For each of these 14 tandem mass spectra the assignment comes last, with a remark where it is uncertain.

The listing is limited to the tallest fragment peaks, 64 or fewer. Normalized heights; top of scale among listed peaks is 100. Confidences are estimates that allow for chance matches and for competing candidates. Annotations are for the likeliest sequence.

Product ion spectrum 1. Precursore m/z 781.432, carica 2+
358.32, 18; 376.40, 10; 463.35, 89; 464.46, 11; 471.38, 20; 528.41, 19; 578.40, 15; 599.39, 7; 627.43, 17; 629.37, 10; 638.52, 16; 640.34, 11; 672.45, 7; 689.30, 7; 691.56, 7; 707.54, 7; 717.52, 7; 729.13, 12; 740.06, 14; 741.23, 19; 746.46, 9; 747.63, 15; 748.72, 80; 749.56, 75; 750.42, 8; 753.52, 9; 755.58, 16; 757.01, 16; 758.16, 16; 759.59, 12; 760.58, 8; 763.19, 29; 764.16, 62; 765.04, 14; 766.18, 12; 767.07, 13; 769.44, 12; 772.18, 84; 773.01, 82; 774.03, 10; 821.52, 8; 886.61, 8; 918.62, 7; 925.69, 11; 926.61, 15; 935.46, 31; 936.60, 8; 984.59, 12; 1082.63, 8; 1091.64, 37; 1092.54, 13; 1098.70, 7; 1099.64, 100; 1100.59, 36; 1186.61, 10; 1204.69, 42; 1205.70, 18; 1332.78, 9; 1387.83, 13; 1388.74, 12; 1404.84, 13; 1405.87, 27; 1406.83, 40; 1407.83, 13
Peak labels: y1 376.40 | y2 463.35 | y3 578.40 | y4 707.54 | y5 821.52 | y6 935.46 | y8 1091.64 | y9 1204.69 | b1 358.32 | b2 471.38 | b3 528.41 | b4 627.43 | b7 984.59 | b8 1099.64 | b9 1186.61 | y4-H2O 689.30 | y6-NH3 918.62 | b8-NH3 1082.63 | a4 599.39 | precursor-H2O++ 772.18 | y2 13C 464.46 | y6 13C 936.60 | y8 13C 1092.54 | b8 13C 1100.59 | y9 13C 1205.70
Best hit: [+229.1629]-QLGVNNEDSK[+229.1629]
Chance of being right: 0.99
Calculated monoisotopic mass: 1560.8513 Da; Explained intensity: 45%; Bond coverage: 9 of 9

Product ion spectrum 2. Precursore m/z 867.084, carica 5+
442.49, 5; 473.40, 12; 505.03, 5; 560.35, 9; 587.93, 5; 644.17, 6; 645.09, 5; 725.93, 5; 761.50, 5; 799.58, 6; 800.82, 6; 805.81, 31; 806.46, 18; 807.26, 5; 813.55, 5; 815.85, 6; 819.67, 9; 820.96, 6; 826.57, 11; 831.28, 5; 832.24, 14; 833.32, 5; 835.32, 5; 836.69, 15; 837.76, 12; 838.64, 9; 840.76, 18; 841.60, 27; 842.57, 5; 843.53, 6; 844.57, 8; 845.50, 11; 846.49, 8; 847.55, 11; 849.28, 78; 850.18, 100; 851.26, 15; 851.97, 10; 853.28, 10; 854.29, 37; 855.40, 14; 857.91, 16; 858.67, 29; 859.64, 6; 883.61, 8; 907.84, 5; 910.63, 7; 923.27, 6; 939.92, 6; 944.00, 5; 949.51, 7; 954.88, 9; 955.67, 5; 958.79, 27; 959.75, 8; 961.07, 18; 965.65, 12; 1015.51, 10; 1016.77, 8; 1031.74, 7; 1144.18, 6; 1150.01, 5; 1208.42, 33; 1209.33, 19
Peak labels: y2 473.40 | y3 560.35 | y6 883.61 | y6++ 442.49 | y12++ 725.93 | y17++ 958.79 | y28+++ 1015.51 | b17++ 954.88 | b19++ 1031.74 | b21++ 1144.18 | b22++ 1208.42 | b7-H2O 841.60 | b7-H2O 13C 842.57
Best hit: [+229.1629]-SPASSSLPAFLPTTHSPPGPQQPPASLPGLTAQPLLSPK[+229.1629] picked at isotope +1
Chance of being right: 0.90
Calculated monoisotopic mass: 4329.3779 Da; Explained intensity: 19%; Bond coverage: 9 of 38

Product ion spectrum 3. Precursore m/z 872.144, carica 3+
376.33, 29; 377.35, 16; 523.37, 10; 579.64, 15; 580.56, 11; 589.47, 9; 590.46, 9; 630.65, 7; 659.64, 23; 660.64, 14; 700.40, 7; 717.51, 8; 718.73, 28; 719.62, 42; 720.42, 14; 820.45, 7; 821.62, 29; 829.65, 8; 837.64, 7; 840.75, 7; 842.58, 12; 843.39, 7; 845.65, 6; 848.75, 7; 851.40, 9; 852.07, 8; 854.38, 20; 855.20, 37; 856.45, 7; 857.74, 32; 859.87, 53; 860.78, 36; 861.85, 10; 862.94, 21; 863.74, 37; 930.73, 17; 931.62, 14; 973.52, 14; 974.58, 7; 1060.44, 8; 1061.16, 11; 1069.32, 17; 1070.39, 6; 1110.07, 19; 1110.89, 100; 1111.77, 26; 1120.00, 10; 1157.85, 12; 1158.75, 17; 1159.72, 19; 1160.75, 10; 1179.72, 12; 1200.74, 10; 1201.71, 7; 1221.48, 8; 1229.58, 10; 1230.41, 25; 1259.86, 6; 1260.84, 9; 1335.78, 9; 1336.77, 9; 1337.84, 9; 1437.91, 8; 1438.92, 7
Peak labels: y1 376.33 | y3 589.47 | y4 717.51 | y8 1179.72 | y12++ 821.62 | y17++ 1069.32 | b7 973.52 | b9 1221.48 | b11++ 718.73 | b13++ 842.58 | y4-NH3 700.40 | y18-H2O++ or b18-H2O++ 1110.89 | y18++ or b18++ 1120.00 | b7 13C 974.58
Best hit: [+229.1629]-FTPSPVDFTITPETLQNVK[+229.1629] + a sodium ion in place of a proton (+21.982 Da) (site open)
Chance of being right: 0.90

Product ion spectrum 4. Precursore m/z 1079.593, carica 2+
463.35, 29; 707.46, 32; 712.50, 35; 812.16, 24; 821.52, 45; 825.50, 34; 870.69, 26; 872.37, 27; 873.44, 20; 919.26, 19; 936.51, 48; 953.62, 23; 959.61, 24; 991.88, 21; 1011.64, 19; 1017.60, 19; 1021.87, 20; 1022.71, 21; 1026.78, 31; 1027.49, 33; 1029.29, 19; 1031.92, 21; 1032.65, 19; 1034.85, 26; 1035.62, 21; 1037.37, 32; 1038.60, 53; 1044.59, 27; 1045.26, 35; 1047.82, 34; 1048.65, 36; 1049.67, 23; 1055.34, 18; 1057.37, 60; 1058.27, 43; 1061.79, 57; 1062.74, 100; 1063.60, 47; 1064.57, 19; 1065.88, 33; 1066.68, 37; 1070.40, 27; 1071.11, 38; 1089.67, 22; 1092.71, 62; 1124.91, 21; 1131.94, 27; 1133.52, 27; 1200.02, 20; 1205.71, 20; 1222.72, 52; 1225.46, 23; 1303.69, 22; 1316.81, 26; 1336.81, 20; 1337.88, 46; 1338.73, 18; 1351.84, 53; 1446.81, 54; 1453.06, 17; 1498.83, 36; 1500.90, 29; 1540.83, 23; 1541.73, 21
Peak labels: y2 463.35 | y4 707.46 | y5 821.52 | y6 936.51 | y7 1035.62 | y8 1092.71 | y9 1205.71 | y11 1446.81 | b5 712.50 | b6 825.50 | b7 953.62 | b8 1066.68 | b10 1222.72 | b11 1337.88 | y7-H2O 1017.60 | b8-H2O 1048.65 | b11 13C 1338.73
Best hit: [+229.1629]-SPQAVLQLGVN[+0.9840]NEDSK[+229.1629]
Chance of being right: 0.90
Runners-up: [+229.1629]-SPQAVLQLGVNN[+0.9840]EDSK[+229.1629] - 0.05
Calculated monoisotopic mass: 2157.1683 Da; Explained intensity: 30%; Bond coverage: 9 of 15

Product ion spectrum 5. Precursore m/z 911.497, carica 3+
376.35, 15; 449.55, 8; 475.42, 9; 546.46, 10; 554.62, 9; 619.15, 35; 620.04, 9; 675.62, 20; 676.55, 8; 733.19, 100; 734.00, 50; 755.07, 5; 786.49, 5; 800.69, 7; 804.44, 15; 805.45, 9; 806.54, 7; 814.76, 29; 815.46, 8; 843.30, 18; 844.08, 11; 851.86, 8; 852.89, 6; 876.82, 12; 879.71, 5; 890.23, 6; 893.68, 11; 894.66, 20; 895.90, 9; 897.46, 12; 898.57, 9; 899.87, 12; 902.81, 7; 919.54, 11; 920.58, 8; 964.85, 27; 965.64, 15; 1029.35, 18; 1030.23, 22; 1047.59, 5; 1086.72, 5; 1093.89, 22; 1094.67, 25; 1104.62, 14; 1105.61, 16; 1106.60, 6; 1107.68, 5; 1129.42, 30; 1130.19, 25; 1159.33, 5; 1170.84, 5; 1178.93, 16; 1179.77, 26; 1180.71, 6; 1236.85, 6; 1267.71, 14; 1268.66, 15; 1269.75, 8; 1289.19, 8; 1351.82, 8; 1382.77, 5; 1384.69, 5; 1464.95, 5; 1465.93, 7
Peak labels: y1 376.35 | y2 475.42 | y3 546.46 | y5 804.44 | y6 919.54 | y7 1047.59 | y8 1104.62 | y9 1267.71 | y10 1382.77 | b3++ 449.55 | b5++ 554.62 | b6 1236.85 | b6++ 619.15 | b8 1464.95 | b8++ 733.19 | b9++ 814.76 | b10++ 843.30 | b12++ 964.85 | b13++ 1029.35 | b14++ 1093.89 | b15++ 1129.42 | b16++ 1178.93 | y5-H2O 786.49 | b3-H2O 879.71 | b7++ or y4 675.62 | y5 13C 805.45
Best hit: [+229.1629]-K[+229.1629]FYPLEIDYGQDEEAVK[+229.1629] picked at isotope +1
Chance of being right: 0.80
Runners-up: other - 0.20

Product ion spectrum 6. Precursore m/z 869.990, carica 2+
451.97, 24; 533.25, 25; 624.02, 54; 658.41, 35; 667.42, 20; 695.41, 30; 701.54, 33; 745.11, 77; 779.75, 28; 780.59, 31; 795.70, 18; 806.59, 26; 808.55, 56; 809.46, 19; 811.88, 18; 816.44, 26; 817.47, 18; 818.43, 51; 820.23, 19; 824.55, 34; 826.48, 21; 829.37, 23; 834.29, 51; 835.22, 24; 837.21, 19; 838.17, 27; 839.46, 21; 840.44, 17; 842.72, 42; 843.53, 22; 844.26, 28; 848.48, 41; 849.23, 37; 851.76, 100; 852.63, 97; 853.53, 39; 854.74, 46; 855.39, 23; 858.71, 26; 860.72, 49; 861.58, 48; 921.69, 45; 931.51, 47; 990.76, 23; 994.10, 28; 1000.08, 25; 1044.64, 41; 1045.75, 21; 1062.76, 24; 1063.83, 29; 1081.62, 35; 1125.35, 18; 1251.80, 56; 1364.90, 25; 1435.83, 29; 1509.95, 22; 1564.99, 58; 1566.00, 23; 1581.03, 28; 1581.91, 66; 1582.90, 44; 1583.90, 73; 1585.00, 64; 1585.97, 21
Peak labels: y6 658.41 | y7 818.43 | y8 931.51 | y9 1044.64 | y10++ 701.54 | y11++ 745.11 | y12++ 826.48 | b4 695.41 | b5 808.55 | b6 921.69 | b7 1081.62 | b9 1251.80 | b10 1364.90 | b11 1435.83 | b12 1564.99 | a4 667.42 | precursor-H2O++ 860.72 | b5 13C 809.46 | y9 13C 1045.75 | b12 13C 1566.00
Best hit: SYSK[+229.1629]LLC[+57.0215]GLLAER
Chance of being right: 0.99
Calculated monoisotopic mass: 1737.9650 Da; Explained intensity: 34%; Bond coverage: 11 of 12

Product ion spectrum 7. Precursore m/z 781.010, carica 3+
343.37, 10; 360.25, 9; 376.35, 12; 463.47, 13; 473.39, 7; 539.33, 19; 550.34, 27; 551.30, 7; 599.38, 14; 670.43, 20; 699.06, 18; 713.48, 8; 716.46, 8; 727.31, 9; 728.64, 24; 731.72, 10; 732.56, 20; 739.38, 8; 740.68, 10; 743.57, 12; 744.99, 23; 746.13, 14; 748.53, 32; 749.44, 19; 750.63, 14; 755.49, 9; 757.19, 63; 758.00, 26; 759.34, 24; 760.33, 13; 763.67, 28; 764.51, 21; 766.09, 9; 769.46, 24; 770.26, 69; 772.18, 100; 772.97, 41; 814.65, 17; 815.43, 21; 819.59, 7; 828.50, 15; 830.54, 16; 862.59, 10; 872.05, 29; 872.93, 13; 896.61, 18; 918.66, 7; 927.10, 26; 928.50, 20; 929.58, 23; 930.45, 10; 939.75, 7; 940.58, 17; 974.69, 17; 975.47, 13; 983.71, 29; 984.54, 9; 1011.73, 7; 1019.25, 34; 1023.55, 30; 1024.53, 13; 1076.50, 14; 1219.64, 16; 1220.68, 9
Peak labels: y1 376.35 | y2 463.47 | y3 550.34 | y4 713.48 | y12++ 872.05 | y13++ 928.50 | b5 599.38 | b6 759.34 | b14++ 896.61 | b15++ 939.75 | b16++ 983.71 | y3 13C 551.30 | b6 13C 760.33
Best hit: EDQLLC[+57.0215]TDC[+57.0215]YSNEYSSK[+229.1629]
Chance of being right: 0.90
Calculated monoisotopic mass: 2340.0089 Da; Explained intensity: 18%; Bond coverage: 7 of 16

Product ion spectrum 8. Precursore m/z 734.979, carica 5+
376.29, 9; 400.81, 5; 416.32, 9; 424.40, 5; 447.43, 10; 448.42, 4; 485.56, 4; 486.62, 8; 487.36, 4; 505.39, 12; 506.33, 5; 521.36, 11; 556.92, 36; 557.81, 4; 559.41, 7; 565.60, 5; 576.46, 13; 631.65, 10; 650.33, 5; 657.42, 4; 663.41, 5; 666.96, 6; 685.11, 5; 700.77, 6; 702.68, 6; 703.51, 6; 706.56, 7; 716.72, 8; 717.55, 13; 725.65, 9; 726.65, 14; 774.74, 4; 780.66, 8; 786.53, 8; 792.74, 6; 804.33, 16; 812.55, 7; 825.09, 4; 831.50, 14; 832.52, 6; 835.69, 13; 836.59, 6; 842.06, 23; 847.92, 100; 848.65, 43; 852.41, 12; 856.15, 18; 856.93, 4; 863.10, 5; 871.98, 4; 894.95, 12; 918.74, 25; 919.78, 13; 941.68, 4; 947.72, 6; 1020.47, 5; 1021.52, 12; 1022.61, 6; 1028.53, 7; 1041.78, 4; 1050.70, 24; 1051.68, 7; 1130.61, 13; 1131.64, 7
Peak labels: y1 376.29 | y2 505.39 | y3 576.46 | y6 831.50 | y6++ 416.32 | y12++ 631.65 | y13++ 666.96 | y16++ 786.53 | y23+++ 847.92 | b9 1130.61 | b16++ 1050.70 | y2-H2O 487.36 | y5-NH3 717.55 | y17-H2O++ or y23-H2O+++ 842.06 | y2 13C 506.33 | y6 13C 832.52 | b9 13C 1131.64
Best hit: [+229.1629]-EELQAN[+0.9840]GSAPAADK[+229.1629]EEPAAAGSGAASPSAAEK[+229.1629]
Chance of being right: 0.85
Runners-up: other - 0.15
Calculated monoisotopic mass: 3669.8578 Da; Explained intensity: 39%; Bond coverage: 8 of 31

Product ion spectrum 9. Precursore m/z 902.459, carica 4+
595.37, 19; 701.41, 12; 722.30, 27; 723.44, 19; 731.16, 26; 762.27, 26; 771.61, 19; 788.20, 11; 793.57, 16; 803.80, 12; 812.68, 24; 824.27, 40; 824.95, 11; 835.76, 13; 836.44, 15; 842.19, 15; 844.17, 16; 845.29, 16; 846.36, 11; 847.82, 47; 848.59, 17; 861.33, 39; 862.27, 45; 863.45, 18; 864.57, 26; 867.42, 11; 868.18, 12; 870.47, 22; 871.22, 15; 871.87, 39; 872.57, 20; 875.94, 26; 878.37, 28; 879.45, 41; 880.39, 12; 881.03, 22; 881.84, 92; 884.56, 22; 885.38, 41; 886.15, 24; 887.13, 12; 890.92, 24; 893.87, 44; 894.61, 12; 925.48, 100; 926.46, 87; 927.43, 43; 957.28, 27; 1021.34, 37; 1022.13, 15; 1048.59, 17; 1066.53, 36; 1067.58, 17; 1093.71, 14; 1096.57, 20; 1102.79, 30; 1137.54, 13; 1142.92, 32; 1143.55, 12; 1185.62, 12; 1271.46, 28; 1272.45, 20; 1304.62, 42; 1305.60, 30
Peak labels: y5 722.30 | y6 793.57 | y7 864.57 | y9 1066.53 | y10 1137.54 | y16++ 847.82 | b10++ 771.61 | b13++ 957.28 | b14++ 1021.34 | b17++ 1142.92 | b20++ 1271.46 | b7-H2O 925.48 | y9 13C 1067.58
Best hit: [+229.1629]-QSGQTDPLQK[+229.1629]EELQSGVDAAN[+0.9840]SAAQQYQR
Chance of being right: 0.40
Runners-up: [+229.1629]-QSGQTDPLQK[+229.1629]EELQSGVDAANSAAQQYQR picked at isotope +1 - 0.10; [+229.1629]-Q[+0.9840]SGQTDPLQK[+229.1629]EELQSGVDAANSAAQQYQR - 0.05; [+229.1629]-QSGQTDPLQK[+229.1629]EELQSGVDAANSAAQQYQ[+0.9840]R - 0.05; other - 0.40

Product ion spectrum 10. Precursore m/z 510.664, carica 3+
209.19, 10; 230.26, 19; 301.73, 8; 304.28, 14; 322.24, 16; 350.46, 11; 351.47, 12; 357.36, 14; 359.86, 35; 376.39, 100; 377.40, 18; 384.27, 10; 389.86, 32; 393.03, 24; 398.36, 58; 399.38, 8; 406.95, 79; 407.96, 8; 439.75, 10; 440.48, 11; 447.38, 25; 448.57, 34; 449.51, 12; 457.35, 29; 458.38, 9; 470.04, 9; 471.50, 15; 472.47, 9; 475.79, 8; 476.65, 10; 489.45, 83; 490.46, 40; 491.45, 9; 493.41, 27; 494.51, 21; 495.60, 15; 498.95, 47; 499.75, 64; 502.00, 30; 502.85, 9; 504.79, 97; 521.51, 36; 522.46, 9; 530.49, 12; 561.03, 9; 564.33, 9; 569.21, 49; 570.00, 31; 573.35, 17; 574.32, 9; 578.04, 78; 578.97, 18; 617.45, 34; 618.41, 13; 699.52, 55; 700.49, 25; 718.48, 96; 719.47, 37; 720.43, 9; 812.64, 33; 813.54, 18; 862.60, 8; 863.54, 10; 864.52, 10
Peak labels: y1 376.39 | y2 489.45 | y3 617.45 | y4 718.48 | y4++ 359.86 | y7++ 530.49 | b4++ 357.36 | b5 812.64 | b5++ 406.95 | b6++ 457.35 | b7++ 521.51 | b8++ 578.04 | b2 or y2-H2O 471.50 | precursor-H2O+++ 504.79 | y1 13C 377.40 | y3 13C 618.41 | y4 13C 719.47 | b5 13C 813.54
Best hit: LK[+229.1629]NQVTQLK[+229.1629]
Chance of being right: 0.98
Calculated monoisotopic mass: 1528.9707 Da; Explained intensity: 48%; Bond coverage: 6 of 8

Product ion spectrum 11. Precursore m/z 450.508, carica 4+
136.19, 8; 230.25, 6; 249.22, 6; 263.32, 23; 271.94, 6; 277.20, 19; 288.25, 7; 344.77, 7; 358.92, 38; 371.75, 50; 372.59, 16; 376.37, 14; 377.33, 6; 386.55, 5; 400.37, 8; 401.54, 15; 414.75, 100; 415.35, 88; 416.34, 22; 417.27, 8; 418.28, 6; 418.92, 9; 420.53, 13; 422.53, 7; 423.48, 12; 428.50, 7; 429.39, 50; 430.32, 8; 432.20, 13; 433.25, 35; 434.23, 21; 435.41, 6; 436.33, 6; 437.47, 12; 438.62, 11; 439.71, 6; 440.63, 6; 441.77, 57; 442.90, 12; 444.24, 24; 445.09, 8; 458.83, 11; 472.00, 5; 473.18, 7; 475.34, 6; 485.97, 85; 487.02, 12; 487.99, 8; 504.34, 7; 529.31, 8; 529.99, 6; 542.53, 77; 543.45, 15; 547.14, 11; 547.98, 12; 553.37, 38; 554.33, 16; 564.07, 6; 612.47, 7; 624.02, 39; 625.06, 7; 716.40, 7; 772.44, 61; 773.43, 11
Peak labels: y6++ 371.75 | y7++ 429.39 | y8++ 485.97 | y10++ 624.02 | b3 553.37 | b3++ 277.20 | b4 716.40 | b4++ 358.92 | b5++ 415.35 | b6++ 472.00 | b7++ 529.31 | y9++ or y4 542.53 | immonium Y 136.19 | b3 13C 554.33
Best hit: [+229.1629]-VSHYIIN[+0.9840]SLPNRR
Chance of being right: 0.85
Runners-up: other - 0.15
Calculated monoisotopic mass: 1798.0053 Da; Explained intensity: 42%; Bond coverage: 5 of 12

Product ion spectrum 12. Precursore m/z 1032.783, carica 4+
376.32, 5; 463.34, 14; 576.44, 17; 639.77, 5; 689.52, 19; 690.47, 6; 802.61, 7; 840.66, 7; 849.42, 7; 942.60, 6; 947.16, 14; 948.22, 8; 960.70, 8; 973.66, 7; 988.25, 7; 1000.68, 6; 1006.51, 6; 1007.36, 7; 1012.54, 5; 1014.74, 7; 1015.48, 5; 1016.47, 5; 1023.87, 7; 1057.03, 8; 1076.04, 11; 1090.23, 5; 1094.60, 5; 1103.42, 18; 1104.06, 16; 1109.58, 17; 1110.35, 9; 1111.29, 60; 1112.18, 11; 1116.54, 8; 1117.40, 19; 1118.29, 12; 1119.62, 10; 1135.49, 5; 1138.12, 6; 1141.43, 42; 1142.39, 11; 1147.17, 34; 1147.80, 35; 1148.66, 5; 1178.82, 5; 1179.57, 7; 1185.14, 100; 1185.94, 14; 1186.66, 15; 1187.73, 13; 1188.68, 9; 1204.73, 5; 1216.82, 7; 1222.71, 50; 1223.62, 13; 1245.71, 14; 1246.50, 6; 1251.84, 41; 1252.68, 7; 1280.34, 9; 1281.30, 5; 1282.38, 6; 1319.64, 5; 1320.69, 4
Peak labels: y1 376.32 | y2 463.34 | y3 576.44 | y4 689.52 | y5 802.61 | y7 960.70 | b10++ 840.66 | b13++ 1006.51 | b18++ 1282.38 | b28+++ 1109.58 | b29+++ 1147.17 | b31+++ 1222.71 | y4 13C 690.47
Best hit: [+229.1629]-K[+229.1629]EAESC[+57.0215]DC[+57.0215]LQGFQLTHSLGGGTGSGMGTLLISK[+229.1629] picked at isotope +1
Chance of being right: 0.75
Runners-up: other - 0.25

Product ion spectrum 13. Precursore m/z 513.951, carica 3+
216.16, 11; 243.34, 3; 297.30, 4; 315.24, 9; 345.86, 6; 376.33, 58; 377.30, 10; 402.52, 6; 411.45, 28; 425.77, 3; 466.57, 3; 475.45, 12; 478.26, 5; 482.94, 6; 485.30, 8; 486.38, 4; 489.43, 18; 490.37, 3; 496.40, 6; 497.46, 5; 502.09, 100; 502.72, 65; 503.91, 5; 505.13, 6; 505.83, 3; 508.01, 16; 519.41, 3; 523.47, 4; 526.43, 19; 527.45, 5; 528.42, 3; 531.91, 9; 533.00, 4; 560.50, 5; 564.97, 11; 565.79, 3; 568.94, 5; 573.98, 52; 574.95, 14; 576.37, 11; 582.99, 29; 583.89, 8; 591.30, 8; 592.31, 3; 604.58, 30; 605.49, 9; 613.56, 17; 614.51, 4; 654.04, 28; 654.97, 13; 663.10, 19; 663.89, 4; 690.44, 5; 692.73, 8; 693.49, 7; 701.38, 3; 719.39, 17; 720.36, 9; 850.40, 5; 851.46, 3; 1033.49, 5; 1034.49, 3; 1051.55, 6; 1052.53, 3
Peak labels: y1 376.33 | y2 489.43 | y3 576.37 | y4 690.44 | y4++ 345.86 | y5++ 411.45 | y6++ 475.45 | y7++ 531.91 | y8++ 613.56 | b3 315.24 | b4 478.26 | b5 591.30 | b6 719.39 | b7 850.40 | b7++ 425.77 | b8++ 482.94 | b9 1051.55 | b9++ 526.43 | b10++ 582.99 | y8-H2O++ 604.58 | b3-H2O 297.30 | b6-H2O 701.38 | b9-H2O 1033.49 | b10-H2O++ 573.98 | precursor-H2O+++ 508.01 | y1 13C 377.30 | y2 13C 490.37 | b5 13C 592.31 | b6 13C 720.36 | b9 13C 1052.53
Best hit: NSLYLQMNSLK[+229.1629]
Chance of being right: 0.99
Calculated monoisotopic mass: 1538.8330 Da; Explained intensity: 51%; Bond coverage: 8 of 10

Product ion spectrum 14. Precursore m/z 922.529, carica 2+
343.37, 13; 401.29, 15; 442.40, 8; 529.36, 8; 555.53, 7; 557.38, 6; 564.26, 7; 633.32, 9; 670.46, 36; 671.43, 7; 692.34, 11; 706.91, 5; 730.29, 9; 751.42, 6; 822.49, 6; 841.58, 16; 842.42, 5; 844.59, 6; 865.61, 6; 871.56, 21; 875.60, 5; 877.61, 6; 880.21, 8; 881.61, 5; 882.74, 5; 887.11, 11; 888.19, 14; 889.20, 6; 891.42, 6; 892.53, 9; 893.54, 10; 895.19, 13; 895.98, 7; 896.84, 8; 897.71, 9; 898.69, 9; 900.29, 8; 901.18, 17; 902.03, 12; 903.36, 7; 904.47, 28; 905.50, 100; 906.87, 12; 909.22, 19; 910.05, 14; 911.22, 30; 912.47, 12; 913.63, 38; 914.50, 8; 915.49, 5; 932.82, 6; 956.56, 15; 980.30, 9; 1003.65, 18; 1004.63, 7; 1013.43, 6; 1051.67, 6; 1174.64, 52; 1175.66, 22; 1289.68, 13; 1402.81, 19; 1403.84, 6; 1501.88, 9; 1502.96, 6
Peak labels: y5 692.34 | y8 1003.65 | y10 1174.64 | y11 1289.68 | y12 1402.81 | y13 1501.88 | y13++ 751.42 | b1 343.37 | b2 442.40 | b3 555.53 | b4 670.46 | b6 841.58 | b8 1051.67 | precursor-H2O++ 913.63 | b4 13C 671.43 | b6 13C 842.42 | y8 13C 1004.63 | y10 13C 1175.66 | y12 13C 1403.84 | y13 13C 1502.96
Best hit: [+229.1629]-LVIN[+0.9840]GNPITIFQER
Chance of being right: 0.99
Calculated monoisotopic mass: 1843.0406 Da; Explained intensity: 36%; Bond coverage: 7 of 13

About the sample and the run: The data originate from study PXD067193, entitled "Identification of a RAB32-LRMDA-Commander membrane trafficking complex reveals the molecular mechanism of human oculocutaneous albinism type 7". In terms of species, the sample is from Homo sapiens. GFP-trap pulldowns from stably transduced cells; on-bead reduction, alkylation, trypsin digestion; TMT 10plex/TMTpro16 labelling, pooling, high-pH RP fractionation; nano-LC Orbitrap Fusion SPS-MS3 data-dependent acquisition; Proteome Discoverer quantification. Conditions of this sample: material: GFP-trap pulldown from cultured cells; treatment: GFP-trap pull-down; method: TMT 10plex, high-pH fractionated, SPS-MS3, Proteome Discoverer result file. Proteins were digested with trypsin. Dissociation method: CID. Expect fragment mass errors of up to 0.5 m/z.